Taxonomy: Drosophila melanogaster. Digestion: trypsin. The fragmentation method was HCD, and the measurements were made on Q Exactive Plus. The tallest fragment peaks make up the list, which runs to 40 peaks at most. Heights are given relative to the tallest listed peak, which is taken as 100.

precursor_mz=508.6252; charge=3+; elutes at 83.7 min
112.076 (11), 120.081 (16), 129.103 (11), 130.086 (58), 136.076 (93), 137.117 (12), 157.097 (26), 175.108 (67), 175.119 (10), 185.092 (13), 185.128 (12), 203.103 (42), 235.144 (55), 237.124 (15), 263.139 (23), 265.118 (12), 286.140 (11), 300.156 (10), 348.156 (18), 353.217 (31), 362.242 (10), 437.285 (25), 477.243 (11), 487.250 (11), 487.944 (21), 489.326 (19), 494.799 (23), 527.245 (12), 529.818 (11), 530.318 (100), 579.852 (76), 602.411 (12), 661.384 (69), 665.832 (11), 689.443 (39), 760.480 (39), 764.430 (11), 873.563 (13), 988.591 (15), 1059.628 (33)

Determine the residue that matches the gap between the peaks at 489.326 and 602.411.
The spacing comes out at 113.085. That corresponds to leucine or isoleucine (L/I), residue mass 113.084.

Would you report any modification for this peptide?
Affirmative: a heavy SILAC label on K11 and a heavy SILAC label on R14.

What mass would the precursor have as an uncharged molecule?
1522.854 Da, i.e. (m/z − 1.00728) × 3.

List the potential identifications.
TTYVADLASLK[Label:13C(6)15N(2)]PAR[Label:13C(6)15N(4)]
Confidence in the match: 0.99

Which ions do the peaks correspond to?
  530.32 y10++
  136.08 imm. Y
  579.85 y11++
  661.38 y12++
  175.11 a2
  235.14 internal YV-CO
  203.10 b2
  760.48 y7
  689.44 y6
  1059.63 y10
  353.22 y3
  437.29 y8++
  494.80 y9++
  263.14 internal YV
  489.33 y4
  348.16 b3-H2O
  988.59 y9
  237.12 internal TY-CO
  873.56 y8
  185.09 b2-H2O
  185.13 y1
  265.12 internal TY
  602.41 y5
  286.14 internal VAD
  300.16 internal ADL

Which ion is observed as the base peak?
m/z 530.318 is labelled y10++, which refers to the last 10 residues (ADLASLKPAR), charge 2+.